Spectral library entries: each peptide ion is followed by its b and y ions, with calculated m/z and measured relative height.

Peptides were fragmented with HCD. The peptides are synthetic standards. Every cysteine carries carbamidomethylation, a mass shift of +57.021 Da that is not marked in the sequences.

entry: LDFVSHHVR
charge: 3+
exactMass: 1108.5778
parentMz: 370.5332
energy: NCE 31
ions:
  734.406: 25  # y6
  635.337: 100  # y5
  548.305: 30  # y4
  498.754: 25  # y8(2+)
  441.241: 21  # y7(2+)
  411.246: 46  # y3
  367.706: 24  # y6(2+)
  318.172: 38  # y5(2+)
  274.656: 30  # y4(2+)
  274.187: 14  # y2
  229.118: 12  # b2
  206.127: 3  # y3(2+)
  175.119: 43  # y1

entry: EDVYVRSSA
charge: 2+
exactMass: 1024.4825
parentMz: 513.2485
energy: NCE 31
ions:
  896.447: 6  # y8
  781.420: 26  # y7
  682.352: 100  # y6
  519.289: 70  # y5
  420.220: 45  # y4
  391.214: 3  # y7(2+)
  344.145: 10  # b3
  341.680: 11  # y6(2+)
  245.077: 36  # b2
  177.087: 4  # y2

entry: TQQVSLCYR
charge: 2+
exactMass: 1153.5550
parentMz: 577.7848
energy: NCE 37
ions:
  925.456: 100  # y7
  797.397: 67  # y6
  698.329: 99  # y5
  611.297: 20  # y4
  498.213: 22  # y3
  358.172: 16  # b3
  338.182: 11  # y2
  230.114: 57  # b2
  175.119: 21  # y1